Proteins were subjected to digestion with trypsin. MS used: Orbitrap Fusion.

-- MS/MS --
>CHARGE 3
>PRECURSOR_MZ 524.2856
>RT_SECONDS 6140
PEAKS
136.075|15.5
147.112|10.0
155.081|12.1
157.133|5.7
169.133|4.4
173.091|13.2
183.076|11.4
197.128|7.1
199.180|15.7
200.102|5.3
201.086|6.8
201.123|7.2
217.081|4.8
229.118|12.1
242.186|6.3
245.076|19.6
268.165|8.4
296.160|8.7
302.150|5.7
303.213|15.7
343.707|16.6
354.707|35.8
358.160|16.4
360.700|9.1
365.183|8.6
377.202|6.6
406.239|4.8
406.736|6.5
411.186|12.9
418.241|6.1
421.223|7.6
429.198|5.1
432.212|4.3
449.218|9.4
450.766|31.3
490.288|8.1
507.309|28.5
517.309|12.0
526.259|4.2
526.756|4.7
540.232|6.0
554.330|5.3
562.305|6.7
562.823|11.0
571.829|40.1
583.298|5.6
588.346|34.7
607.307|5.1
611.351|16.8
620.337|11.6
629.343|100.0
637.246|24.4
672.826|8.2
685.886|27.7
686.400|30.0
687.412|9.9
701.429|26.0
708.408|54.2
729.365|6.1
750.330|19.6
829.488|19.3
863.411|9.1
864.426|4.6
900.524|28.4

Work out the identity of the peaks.
y11^2+ at 629.343 | y10^2+ at 571.829 | y5 at 588.346 | y8^2+ at 450.766 | y9^2+ at 507.309 | y8 at 900.524 | y12^2+ at 685.886 | y6 at 701.429 | int. DE at 245.076 | y7 at 829.488 | int. LDE at 358.160 | y2 at 303.213 | a2 at 173.091 | b4-H2O at 411.186 | int. LD at 229.118 | y4 at 517.309 | y11-H2O^2+ at 620.337 | b2-H2O at 183.076 | y10-H2O^2+ at 562.823 | y1 at 147.112 | b3-H2O at 296.160 | int. LD-CO at 201.123 | b2 at 201.086 | y7-NH3^2+ at 406.736 | y3 at 418.241 | b5-H2O at 540.232 | int. AQ at 200.102 | b4 at 429.198 | int. DE-CO at 217.081 | y7-H2O^2+ at 406.239

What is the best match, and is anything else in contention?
{"EALDEIAQLAVDRK": "99%"}
Likely also present: ILKDDYDPGFFIK [z=3] - y4 at 554.330 | y5 at 611.351 | y6 at 708.408 | b7 at 863.411